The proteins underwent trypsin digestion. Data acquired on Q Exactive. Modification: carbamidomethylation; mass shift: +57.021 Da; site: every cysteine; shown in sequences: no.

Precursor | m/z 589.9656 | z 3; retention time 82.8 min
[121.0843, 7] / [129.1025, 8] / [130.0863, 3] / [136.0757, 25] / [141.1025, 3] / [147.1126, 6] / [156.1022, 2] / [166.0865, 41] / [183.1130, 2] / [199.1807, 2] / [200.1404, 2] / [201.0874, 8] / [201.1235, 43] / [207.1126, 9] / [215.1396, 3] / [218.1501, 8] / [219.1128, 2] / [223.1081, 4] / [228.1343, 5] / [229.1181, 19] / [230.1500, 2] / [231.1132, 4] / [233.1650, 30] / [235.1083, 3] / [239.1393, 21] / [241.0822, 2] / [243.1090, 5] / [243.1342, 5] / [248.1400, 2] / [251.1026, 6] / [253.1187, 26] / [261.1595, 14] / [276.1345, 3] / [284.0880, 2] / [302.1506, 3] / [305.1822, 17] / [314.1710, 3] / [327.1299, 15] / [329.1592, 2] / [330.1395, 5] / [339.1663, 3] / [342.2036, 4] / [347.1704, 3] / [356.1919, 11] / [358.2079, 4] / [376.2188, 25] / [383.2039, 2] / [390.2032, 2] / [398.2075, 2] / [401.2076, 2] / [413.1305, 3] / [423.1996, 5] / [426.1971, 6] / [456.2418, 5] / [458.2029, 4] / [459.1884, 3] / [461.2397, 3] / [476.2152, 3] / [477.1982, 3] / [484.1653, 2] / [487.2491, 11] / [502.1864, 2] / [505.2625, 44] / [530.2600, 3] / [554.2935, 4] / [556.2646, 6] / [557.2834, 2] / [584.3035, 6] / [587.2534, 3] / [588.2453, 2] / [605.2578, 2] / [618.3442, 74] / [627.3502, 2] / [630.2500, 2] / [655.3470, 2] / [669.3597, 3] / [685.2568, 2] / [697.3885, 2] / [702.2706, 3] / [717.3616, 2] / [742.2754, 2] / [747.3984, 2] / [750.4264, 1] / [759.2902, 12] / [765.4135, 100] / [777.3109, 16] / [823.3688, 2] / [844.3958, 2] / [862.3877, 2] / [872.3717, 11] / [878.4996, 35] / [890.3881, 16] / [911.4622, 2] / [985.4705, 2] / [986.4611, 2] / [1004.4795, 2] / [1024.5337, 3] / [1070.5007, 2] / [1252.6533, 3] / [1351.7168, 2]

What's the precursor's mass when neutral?
Neutral mass = 3 × (m/z − 1.00728) = 1766.875 Da.

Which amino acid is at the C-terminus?
K, that is, lysine.

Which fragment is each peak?
147.1126 [y1], 218.1501 [y2], 305.1822 [y3], 376.2188 [y4], 505.2625 [y5], 618.3442 [y6], 765.4135 [y7], 878.4996 [y8], 276.1345 [b2], 347.1704 [b3], 476.2152 [b4], 605.2578 [b5], 777.3109 [b7], 890.3881 [b8], 129.1025 [y1-H2O], 130.0863 [y1-NH3], 200.1404 [y2-H2O], 201.1235 [y2-NH3], 358.2079 [y4-H2O], 487.2491 [y5-H2O], 747.3984 [y7-H2O], 329.1592 [b3-H2O], 458.2029 [b4-H2O], 459.1884 [b4-NH3], 702.2706 [b6-H2O], 759.2902 [b7-H2O], 872.3717 [b8-H2O], 985.4705 [b9-H2O], 248.1400 [a2], 201.0874 [int AE], 215.1396 [int LE-CO], 219.1128 [int FA], 233.1650 [int LF-CO], 243.1342 [int LE], 261.1595 [int LF], 314.1710 [int LEA], 390.2032 [int FLE], 461.2397 [int FLEA], 477.1982 [int FAEE]

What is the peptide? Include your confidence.
QFAEEN(deam)GLLFLEASAK
Probability: 95%

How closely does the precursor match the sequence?
Since the calculated m/z is 589.9648, the error works out to +1.3 ppm.

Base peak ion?
The peak at m/z 765.4135 is assigned to y7, which represents the last 7 residues (FLEASAK), charge 1+.